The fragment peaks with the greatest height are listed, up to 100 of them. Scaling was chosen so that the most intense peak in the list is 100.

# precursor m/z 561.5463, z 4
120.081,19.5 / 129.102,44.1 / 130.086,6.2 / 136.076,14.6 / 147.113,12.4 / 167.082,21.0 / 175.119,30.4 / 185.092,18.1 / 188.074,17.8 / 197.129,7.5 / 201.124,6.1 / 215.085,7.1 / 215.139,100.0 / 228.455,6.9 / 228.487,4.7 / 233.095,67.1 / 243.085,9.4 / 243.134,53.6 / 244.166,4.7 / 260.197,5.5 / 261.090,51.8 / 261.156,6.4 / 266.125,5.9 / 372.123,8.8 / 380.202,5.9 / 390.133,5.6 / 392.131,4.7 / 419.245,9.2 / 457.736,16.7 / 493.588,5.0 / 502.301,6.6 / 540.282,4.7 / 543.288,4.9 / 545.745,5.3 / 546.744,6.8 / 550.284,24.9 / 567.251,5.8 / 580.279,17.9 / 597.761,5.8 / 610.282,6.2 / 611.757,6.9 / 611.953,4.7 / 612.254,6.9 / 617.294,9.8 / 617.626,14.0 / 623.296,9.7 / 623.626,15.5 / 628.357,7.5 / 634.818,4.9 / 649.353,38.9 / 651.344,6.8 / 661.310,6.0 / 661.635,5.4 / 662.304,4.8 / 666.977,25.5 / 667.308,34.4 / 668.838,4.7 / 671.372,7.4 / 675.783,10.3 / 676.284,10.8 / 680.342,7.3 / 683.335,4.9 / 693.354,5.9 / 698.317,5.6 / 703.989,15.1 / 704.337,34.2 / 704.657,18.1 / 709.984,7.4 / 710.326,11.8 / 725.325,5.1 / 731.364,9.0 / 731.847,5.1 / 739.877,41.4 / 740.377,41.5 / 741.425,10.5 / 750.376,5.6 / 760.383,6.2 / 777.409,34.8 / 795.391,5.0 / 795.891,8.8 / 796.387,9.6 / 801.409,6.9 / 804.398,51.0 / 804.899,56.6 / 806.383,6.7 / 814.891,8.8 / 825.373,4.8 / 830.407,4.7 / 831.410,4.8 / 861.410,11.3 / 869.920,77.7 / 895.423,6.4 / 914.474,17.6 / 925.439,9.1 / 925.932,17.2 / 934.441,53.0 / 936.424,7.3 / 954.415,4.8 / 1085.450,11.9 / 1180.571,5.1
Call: GIRSEMGQLRQENELLQNK [90%]
Modified residues: none; Formula: C92H159N31O32S; Monoisotopic mass: 2242.1488 Da; Mass error: +3.2 ppm; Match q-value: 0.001; Neutral mass: 2242.156 Da; Residues whose order the peaks leave open: G1-E5, M6-E12, L16-Q17
Peak identities:
y1-H2O	129.102
y1	147.113
b14²⁺	814.891
b14-NH3²⁺	806.383
y4	502.301
y2	261.156
y1-NH3	130.086
b12²⁺	693.354
b13²⁺	750.376
b5	543.288
Another precursor seems to contribute: LEMEMEAARHEHQVMLMR [z=4] - y1 175.119, b2 243.134, y3 419.245, y4 550.284, y5 649.353, y6 777.409, y7 914.474, y9 1180.571

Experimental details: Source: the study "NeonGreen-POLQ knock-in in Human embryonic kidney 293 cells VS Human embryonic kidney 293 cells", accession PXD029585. Source species: Homo sapiens. Protease: trypsin. The mass spectrometer used was Orbitrap Exploris 480, with HCD as the fragmentation method.